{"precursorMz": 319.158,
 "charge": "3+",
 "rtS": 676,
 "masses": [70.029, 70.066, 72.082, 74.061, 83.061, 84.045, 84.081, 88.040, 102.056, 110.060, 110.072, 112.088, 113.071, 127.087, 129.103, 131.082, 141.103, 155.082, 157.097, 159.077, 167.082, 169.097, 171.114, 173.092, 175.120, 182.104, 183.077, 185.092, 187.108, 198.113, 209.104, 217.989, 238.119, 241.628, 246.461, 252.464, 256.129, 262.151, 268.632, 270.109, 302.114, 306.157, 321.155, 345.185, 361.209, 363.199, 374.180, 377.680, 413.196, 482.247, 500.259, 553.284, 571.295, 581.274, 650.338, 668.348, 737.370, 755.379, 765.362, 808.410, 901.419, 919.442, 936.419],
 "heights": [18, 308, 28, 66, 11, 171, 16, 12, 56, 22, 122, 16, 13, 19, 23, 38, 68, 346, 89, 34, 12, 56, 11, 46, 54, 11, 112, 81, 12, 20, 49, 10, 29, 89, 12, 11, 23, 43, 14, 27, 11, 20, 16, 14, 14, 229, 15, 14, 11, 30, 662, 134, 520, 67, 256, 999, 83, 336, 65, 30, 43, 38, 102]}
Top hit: EASPAHTSR
P(correct): 99%
Other possibilities: none found
Molecular formula: C38H62N14O15
Cleavages seen: 7 of 8
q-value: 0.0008
Source protein: Acyl-CoA dehydrogenase family member 10 (ACAD10, Q6JQN1)
Residues: 641-649
Organism: Homo sapiens
Observed mass: 954.452 Da
Explained peaks: y1 +R 175.120 | y2 +S 262.151 | y3 +T 363.199 | y3++ 182.104 | y4 +H 500.259 | y5 +A 571.295 | y6 +P 668.348 | y7 +S 755.379 | y7+++ 252.464 | y3-H2O 345.185 | y4-H2O 482.247 | y4-H2O++ 241.628 | y5-H2O 553.284 | y6-H2O 650.338 | y7-H2O 737.370 | y8-H2O 808.410 | b2-H2O 183.077 | b3-H2O 270.109 | a1 102.056 | a2 173.092 | internal AS-CO 131.082 | internal PA-CO 141.103 | internal SP-CO 157.097 | internal AS 159.077 | internal SP-H2O 167.082 | internal PA 169.097 | internal SP 185.092 | internal AH 209.104 | internal ASP-H2O 238.119 | internal ASP 256.129 | internal PAH 306.157 | imm. P 70.066 | imm. T 74.061 | imm. E-H2O 84.045 | imm. H 110.072 | imm. R-NH3 112.088

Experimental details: Sample: Homo sapiens. Sample conditions: extract: MHC class I immunoprecipitated peptides. Prep note: protease digestion skipped. MS/MS acquired on orbitrap.